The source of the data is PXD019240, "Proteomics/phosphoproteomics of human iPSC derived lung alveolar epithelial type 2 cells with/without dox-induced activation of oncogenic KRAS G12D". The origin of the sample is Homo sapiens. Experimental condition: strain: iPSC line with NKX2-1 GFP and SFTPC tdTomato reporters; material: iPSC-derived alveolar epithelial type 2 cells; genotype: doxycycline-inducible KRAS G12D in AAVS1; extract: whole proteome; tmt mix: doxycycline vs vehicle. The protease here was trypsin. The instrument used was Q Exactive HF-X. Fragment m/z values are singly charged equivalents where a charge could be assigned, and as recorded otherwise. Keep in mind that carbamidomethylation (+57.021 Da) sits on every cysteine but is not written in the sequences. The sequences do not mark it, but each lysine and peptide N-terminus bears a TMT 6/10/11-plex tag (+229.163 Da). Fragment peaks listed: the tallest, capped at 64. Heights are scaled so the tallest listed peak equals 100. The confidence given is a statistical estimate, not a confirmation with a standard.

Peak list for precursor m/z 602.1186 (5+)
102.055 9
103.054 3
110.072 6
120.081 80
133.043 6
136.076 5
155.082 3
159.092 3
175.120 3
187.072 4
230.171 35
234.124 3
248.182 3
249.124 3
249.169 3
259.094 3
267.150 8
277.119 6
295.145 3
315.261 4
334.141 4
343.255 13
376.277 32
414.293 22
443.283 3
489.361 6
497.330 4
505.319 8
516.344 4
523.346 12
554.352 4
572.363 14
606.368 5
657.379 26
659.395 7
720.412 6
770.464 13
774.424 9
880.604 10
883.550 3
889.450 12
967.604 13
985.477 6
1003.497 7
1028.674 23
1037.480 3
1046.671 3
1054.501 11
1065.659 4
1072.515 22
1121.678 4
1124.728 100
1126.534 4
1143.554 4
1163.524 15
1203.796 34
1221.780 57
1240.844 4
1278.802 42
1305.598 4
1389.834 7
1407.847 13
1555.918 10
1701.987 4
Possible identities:
#1 LATGSDDNCAAFFEGPPFKFK [almost certain]
Molecular formula: C130[13C]12H211N28[15N]3O38S
Error: +0.0 ppm
Matched intensity: 69%
Backbone bonds with an ion: 16 of 20
Peak annotations: 1124.728 y_5; 120.081 imm F; 1221.780 y_6; 1278.802 y_7; 230.171 cleaved tag; 376.277 y_1; 414.293 b_2; 1163.524 b_9; 572.363 b_4; 1407.847 y_8; 343.255 b_1; 889.450 b_7; 523.346 y_2; 880.604 y_3; 102.055 imm E; 774.424 b_6; 267.150 internal-FF-CO; 1003.497 b_8; 659.395 b_5; 1389.834 y_8-H2O; 985.477 b_8-H2O; 133.043 imm C(cam); 277.119 internal-FE; 1701.987 y_10; 497.330 b_3-H2O; 334.141 internal-FEG; 1305.598 b_11; 187.072 internal-EG; 315.261 a_1; 554.352 b_4-H2O; 155.082 internal-GP; 295.145 internal-FF; 249.124 internal-FE-CO